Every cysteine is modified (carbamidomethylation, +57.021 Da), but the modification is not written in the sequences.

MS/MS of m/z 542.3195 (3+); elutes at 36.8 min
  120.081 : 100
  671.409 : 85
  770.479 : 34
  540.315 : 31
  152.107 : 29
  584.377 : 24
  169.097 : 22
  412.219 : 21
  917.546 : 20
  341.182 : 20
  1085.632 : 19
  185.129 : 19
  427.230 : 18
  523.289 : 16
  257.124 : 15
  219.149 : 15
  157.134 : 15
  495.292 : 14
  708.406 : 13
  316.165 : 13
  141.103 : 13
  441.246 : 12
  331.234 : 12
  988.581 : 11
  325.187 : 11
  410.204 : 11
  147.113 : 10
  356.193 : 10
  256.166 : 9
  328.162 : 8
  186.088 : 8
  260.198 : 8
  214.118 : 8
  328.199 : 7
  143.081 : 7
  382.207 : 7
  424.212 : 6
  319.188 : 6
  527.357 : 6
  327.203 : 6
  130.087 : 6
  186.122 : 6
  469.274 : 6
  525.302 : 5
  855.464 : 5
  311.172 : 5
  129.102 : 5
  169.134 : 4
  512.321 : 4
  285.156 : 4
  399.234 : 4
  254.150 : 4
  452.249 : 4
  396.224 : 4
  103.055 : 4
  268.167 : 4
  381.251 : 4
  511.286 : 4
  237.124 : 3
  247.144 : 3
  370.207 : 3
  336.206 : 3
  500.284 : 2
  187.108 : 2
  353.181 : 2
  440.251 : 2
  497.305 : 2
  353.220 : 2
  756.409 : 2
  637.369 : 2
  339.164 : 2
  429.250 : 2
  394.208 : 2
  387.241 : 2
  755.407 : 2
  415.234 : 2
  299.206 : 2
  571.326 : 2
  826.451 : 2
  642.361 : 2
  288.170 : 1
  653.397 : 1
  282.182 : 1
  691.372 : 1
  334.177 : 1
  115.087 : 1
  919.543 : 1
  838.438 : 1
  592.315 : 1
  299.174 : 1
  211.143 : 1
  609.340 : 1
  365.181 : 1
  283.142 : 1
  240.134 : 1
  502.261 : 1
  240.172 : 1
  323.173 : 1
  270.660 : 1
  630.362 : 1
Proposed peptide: IAAANVPAFVSGK[+68.0262]ALK - very high, 99%
Modifications: crotonylation on K13; Molecular formula: C76H125N19O20; Monoisotopic mass: 1623.9348 Da; Explained intensity: 79%; Bond coverage: 14 of 15; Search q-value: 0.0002; From protein: DNA-binding protein HU-alpha (hupA, P0ACF2); Residues: 71-86; Organism: Escherichia coli; Order taken from the database: I1-A2
Assigned peaks: int AA-CO 115.087, F immonium 120.081, y1-H2O 129.102, y1-NH3 130.087, int PA-CO 141.103, int AA 143.081, y1 147.113, a2 157.134, int PA 169.097, b2 185.129, int AN 186.088, int NV-CO 186.122, int VS 187.108, int NV 214.118, int FV-CO 219.149, int K[+68.0262]A-CO 240.172, int FV 247.144, int GK[+68.0262] 254.150, b3 256.166, int AAN 257.124, y2 260.198, int K[+68.0262]A 268.167, int ANV 285.156, a4 299.206, int NVP 311.172, int PAF 316.165, int SGK[+68.0262]-H2O 323.173, int GK[+68.0262]A 325.187, b4 327.203, int AAAN 328.162, y3 331.234, int FVS 334.177, y6^2 336.206, int SGK[+68.0262] 341.182, int AANV 356.193, int K[+68.0262]AL 381.251, int ANVP 382.207, int SGK[+68.0262]A 412.219, int VPAF 415.234, int VSGK[+68.0262] 440.251, b5 441.246, a6 512.321, b6-NH3 523.289, y4 527.357, b6 540.315, y5 584.377, b7 637.369, y6-H2O 653.397, y6 671.409, b8-NH3 691.372, b8 708.406, y7 770.479, y8 917.546, y9 988.581, y10 1085.632

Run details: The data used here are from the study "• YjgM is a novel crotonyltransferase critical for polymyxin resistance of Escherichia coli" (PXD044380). Taxon: Escherichia coli. The study asks whether lysine crotonylation occurs in Escherichia coli and how the crotonyltransferase YjgM affects polymyxin resistance through crotonylation of PmrA. Crotonylated peptides were enriched from whole-cell protein digests and analysed by LC-MS/MS. Only one wild-type run is deposited here. Sample conditions: material: whole-cell protein; genotype: wild type; extract: crotonyl-lysine peptide enrichment. Peptides were generated by digestion with trypsin. Precursors were fragmented using HCD; instrument: Q Exactive.